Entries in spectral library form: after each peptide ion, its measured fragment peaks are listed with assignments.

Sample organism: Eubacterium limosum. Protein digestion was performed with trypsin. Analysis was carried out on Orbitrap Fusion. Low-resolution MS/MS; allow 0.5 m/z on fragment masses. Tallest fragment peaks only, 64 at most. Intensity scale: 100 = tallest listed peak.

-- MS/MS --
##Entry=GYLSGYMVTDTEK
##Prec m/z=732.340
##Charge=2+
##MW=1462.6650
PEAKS
1130.55(100) y10
593.39(71) y5
723.66(70) p-H2O 2+
622.51(70) y11 2+
823.48(67) y7
1043.55(67) y9
1131.55(47) y10 M+1
692.45(44) y6
492.34(43) y4
871.48(39) b8
986.54(38) y8
641.35(30) b6
972.50(29) b9
1044.53(27) y9 M+1
824.43(22) y7 M+1
772.42(21) b7
334.19(18) b3
613.50(17)
623.36(17)
421.27(16) b4
872.49(15) b8 M+1
987.48(14) y8 M+1
973.50(14) b9 M+1
594.41(11) y5 M+1
1243.63(11) y11
693.40(11) y6 M+1
853.45(10) b8-H2O
1087.54(10) b10
754.40(9) b7-H2O
478.27(9) b5
377.27(9) y3
642.43(8) b6 M+1
954.49(8) b9-H2O
773.38(7) b7 M+1
1317.62(7) b12
714.99(7)
493.34(6) y4 M+1
714.39(6)
1244.62(6) y11 M+1
221.16(6) b2
289.16(6)
460.31(6) b5-H2O
1112.56(6) y10-H2O
510.34(5)
347.19(4)
624.43(4)
1188.58(4) b11
755.43(4) b7-H2O M+1
403.21(3)
854.43(3) b8-H2O M+1
1088.62(3) b10 M+1
1318.64(3) b12 M+1
1132.65(3)
474.31(3) y4-H2O
376.30(3)
450.37(3) a5
422.37(3) b4 M+1
955.44(3) b9-H2O M+1
696.65(3)
697.80(3)
565.96(3) y10 2+
335.18(2)
575.34(2) y5-H2O
843.50(2) a8
Match confidence: 99%

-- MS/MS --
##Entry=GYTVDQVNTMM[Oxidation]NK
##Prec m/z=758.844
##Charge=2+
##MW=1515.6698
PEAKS
750.13(100) p-H2O 2+
724.17(65)
741.40(55)
706.25(43)
707.17(35)
648.97(27) y11 2+
738.52(26)
640.26(26) y5
727.81(22)
690.25(22)
408.16(18) y3
1096.42(18) y9
853.35(18) y7
732.35(18)
719.49(17)
745.44(17)
737.16(16)
981.42(15) y8
736.32(15) y6-H2O
1234.17(14)
740.62(14)
750.93(14)
742.76(13)
1097.41(13) y9 M+1
746.65(13)
733.25(13)
734.04(13)
714.53(12)
653.19(12)
982.33(11) y8 M+1
539.08(11) y4
692.24(9)
409.14(9)
693.70(9)
877.30(8) b8
754.39(8) y6
573.68(8)
1098.44(8)
700.00(8)
1092.27(8)
664.20(7) b6
964.38(7) y8-NH3
729.79(7)
747.43(7)
862.95(6)
804.56(6)
722.97(6)
955.61(6)
1010.22(6)
644.43(6)
685.55(6)
725.24(6)
726.01(6)
518.16(6) b5-H2O
633.25(6)
779.10(6)
596.82(6)
641.17(6) y5 M+1
710.21(6)
691.40(6)
710.86(6)
540.88(5)
1256.31(5)
1352.47(5) b12-H2O
Match confidence: 85%
Next best: GYTVDQVNTM[Oxidation]MNK 15%

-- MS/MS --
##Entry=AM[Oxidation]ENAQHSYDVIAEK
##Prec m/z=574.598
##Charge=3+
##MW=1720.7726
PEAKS
539.65(100)
752.63(64) y13 2+
540.45(54)
553.49(42)
568.44(16)
565.75(13)
688.16(13) y12 2+ or b12 2+
753.63(11)
566.62(10)
779.41(9) b14-H2O 2+
743.50(9) y13-H2O 2+
892.45(8)
507.66(8)
551.41(8)
562.68(7)
534.26(7)
547.78(7)
744.43(7)
557.48(6)
522.66(6)
513.64(6)
563.66(6)
533.47(6)
529.96(6)
538.84(5)
531.53(5)
726.35(5)
630.72(5)
569.08(4)
674.39(4) y6
554.37(4)
558.92(4)
523.49(4)
542.61(4)
722.85(4)
258.23(4)
548.56(4)
769.96(4)
446.78(4)
546.99(3)
484.65(3)
586.60(3)
546.21(3)
497.41(3)
559.92(3)
460.28(3) y4
230.28(3)
564.37(3)
924.58(2) y8
569.71(2)
510.85(2)
202.08(2)
755.97(2)
832.24(2)
544.34(2)
760.50(2)
689.32(2)
704.36(2)
642.32(2)
511.97(2)
399.79(2)
735.30(2)
219.14(2) b2
770.95(2)
Match confidence: 99%

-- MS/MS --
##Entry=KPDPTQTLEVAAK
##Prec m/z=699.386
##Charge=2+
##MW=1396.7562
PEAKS
691.06(100)
647.42(85)
1057.59(85) y10
1058.69(38) y10 M+1
689.84(30)
646.47(27)
341.19(25) b3
635.32(24) y12 2+
1251.86(23)
1172.65(19) y11
323.19(18) b3-H2O
1010.65(18) b9
672.99(18)
687.94(14)
226.24(14) b2
676.86(14)
1109.62(14) b10
520.53(13) y10-H2O 2+
667.31(12) b6
686.77(12)
225.17(12)
1173.74(12) y11 M+1
645.70(12)
388.40(10) y4
681.19(10)
867.07(10)
672.05(9)
1269.86(9) y12
1008.68(9)
529.42(8) y10 2+
1270.90(8) y12 M+1
868.73(8)
1180.72(8) b11
480.99(8) y9 2+
665.19(7)
664.20(6)
675.78(6)
985.53(6)
682.29(6)
565.82(6)
775.40(6)
599.09(6)
251.11(6)
558.37(5)
516.18(5)
796.88(5)
331.28(5)
774.08(5)
653.73(5)
725.83(5)
765.36(5)
751.93(5)
234.49(5)
668.15(5) b6 M+1
692.03(5)
813.43(5)
877.33(4)
849.69(4)
306.41(4)
683.14(4)
612.78(4)
342.17(4)
881.43(4) b8
1155.56(4) y11-NH3
Match confidence: 99%

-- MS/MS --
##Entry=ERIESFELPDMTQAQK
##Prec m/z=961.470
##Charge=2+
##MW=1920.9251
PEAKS
952.48(100) p-H2O 2+
1004.57(75) b8
918.35(70) y8
849.09(38)
706.35(37) y6
1216.51(37) b10
1005.56(31) b8 M+1
908.77(31)
1217.43(23) b10 M+1
891.42(22) b7
926.42(22)
935.70(22)
1031.43(21) y9
1198.59(18) b10-H2O
919.48(18) y8 M+1
801.08(17)
897.06(17) y15 2+
1448.59(16) b12
1199.67(15) b10-H2O M+1
1131.86(15)
986.36(14) b8-H2O
1576.74(13) b13
1200.89(13)
644.36(13)
1394.61(13) y12
934.17(13)
899.85(12)
1648.64(12)
824.59(12)
943.45(12)
892.55(11) b7 M+1
815.24(10)
953.52(10)
976.52(9)
742.84(9)
945.12(9)
888.68(9)
1430.57(9) b12-H2O
903.28(9)
1775.74(9) b15
1078.73(9)
885.10(9)
775.44(8)
643.06(8)
1647.73(8) b14
987.42(8)
909.68(8)
1144.40(8)
1431.61(7)
707.46(7) y6 M+1
874.43(7) b7-NH3
528.43(7)
627.12(7)
615.30(7) b5
773.24(6)
762.54(6) y13 2+
901.51(6) y8-NH3
1093.78(6)
678.26(6)
782.33(6)
772.34(6)
949.61(6)
1087.59(6)
1028.98(6)
Match confidence: 99%